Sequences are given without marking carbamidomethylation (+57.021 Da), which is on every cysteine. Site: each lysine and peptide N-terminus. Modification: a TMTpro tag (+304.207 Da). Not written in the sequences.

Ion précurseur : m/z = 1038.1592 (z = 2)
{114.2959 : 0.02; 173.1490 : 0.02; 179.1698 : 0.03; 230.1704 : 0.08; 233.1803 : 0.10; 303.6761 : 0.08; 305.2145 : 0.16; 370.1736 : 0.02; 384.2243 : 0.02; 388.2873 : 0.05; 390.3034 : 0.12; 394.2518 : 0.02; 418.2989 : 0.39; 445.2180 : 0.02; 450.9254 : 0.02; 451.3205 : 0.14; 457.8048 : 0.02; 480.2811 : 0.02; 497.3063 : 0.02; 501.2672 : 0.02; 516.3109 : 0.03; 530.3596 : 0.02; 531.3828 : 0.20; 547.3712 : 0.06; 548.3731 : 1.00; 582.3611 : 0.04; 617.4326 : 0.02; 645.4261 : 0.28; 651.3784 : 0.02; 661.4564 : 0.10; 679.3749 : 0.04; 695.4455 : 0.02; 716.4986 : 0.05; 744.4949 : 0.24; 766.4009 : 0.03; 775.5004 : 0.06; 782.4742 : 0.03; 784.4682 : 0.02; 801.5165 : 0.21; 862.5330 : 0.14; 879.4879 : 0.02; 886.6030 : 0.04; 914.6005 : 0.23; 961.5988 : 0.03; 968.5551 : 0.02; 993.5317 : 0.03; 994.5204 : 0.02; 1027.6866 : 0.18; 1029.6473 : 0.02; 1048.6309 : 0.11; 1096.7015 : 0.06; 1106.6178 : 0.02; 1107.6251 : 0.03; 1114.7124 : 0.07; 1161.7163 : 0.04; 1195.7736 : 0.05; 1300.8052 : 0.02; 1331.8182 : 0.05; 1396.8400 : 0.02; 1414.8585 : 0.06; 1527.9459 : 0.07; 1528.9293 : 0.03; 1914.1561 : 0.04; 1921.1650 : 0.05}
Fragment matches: 451.3205 (y1) | 548.3731 (y2) | 661.4564 (y3) | 775.5004 (y4) | 862.5330 (y5) | 961.5988 (y6) | 1048.6309 (y7) | 1161.7163 (y8) | 1331.8182 (y10) | 418.2989 (b1) | 531.3828 (b2) | 645.4261 (b3) | 744.4949 (b4) | 801.5165 (b5) | 914.6005 (b6) | 1027.6866 (b7) | 1114.7124 (b8) | 1300.8052 (b10) | 1414.8585 (b11) | 1527.9459 (b12) | 530.3596 (y2-H2O) | 516.3109 (y7-NH3++) | 1096.7015 (b8-H2O) | 1195.7736 (b9-H2O) | 1396.8400 (b11-H2O) | 390.3034 (a1) | 617.4326 (a3) | 716.4986 (a4) | 886.6030 (a6) | 1029.6473 (parent-NH3++) | 384.2243 (internal INVG) | 305.2145 (tag ion)
Suggested sequence: LINVGLISVSNLPK
Probability correct: 0.99
Mods: only the fixed ones
Monoisotopic mass: 2074.3011 Da
Bonds covered: 13 of 13
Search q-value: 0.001
Residues whose order the peaks leave open: none

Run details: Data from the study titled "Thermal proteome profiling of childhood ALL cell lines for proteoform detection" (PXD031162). Organism(s): Homo sapiens. Thermal proteome profiling of 20 childhood B cell precursor acute lymphoblastic leukemia cell lines was used to detect functional proteoform groups from peptide melting curves and to link proteoform thermal stability to drug sensitivity. Each TMTpro 16-plex set combines eight heating temperatures (41–63 °C) of two cell lines and was deeply fractionated by HiRIEF before LC-MS/MS. Protease for the digest: trypsin. The mass spectrometer used was Q Exactive HF, with HCD as the fragmentation method.